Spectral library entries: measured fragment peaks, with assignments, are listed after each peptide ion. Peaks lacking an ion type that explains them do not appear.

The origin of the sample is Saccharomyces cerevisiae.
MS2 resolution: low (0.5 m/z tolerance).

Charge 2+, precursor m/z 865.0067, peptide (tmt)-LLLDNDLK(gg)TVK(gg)
<pre>
(315.30 118) [a1]
(343.39 251) [b1]
(428.28 45) [a2]
(456.42 196) [b2]
(569.41 217) [b3]
(684.40 999) [b4]
(685.21 89) [b4 iso1]
(856.07 463) [prec-H2O 2+]
(998.55 282) [a7]
(1045.62 822) [y7]
(1160.57 321) [y8]
(1161.69 55) [y8 iso1]
(1273.61 507) [y9]
(1274.70 74) [y9 iso1]
(1386.74 321) [y10]
</pre>
Conf.: 98%